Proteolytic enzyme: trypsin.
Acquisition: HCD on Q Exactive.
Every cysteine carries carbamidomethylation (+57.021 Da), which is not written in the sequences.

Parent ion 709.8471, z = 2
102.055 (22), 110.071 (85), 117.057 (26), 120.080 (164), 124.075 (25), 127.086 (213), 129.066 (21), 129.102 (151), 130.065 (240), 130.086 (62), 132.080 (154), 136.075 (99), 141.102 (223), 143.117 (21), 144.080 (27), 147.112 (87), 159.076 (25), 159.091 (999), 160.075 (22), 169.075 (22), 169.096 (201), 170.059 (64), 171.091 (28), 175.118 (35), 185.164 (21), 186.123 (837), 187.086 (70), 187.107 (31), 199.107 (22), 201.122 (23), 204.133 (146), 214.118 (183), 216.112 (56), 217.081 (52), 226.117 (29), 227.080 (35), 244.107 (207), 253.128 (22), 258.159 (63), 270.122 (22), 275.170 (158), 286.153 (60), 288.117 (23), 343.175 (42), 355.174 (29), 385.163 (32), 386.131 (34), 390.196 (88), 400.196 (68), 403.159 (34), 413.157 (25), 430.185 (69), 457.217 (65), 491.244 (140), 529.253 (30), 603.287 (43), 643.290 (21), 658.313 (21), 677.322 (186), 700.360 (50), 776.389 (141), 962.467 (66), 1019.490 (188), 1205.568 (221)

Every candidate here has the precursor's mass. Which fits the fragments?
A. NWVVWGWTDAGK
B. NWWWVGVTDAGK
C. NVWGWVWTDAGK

Choice C (NVWGWVWTDAGK).

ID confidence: 0.99
Fragment ions:
147.112 → y1
204.133 → y2
275.170 → y3
390.196 → y4
491.244 → y5
677.322 → y6
776.389 → y7
962.467 → y8
1019.490 → y9
1205.568 → y10
603.287 → y10^2+
214.118 → b2
400.196 → b3
457.217 → b4
643.290 → b5
129.102 → y1-H2O
130.086 → y1-NH3
187.107 → y2-NH3
186.123 → a2
129.066 → internal AG
216.112 → internal WG-CO
217.081 → internal TD
244.107 → internal WG
258.159 → internal VW-CO
286.153 → internal VW
288.117 → internal TDA
343.175 → internal VWG
403.159 → internal WTD
430.185 → internal WGW
529.253 → internal VWGW
159.091 → immonium W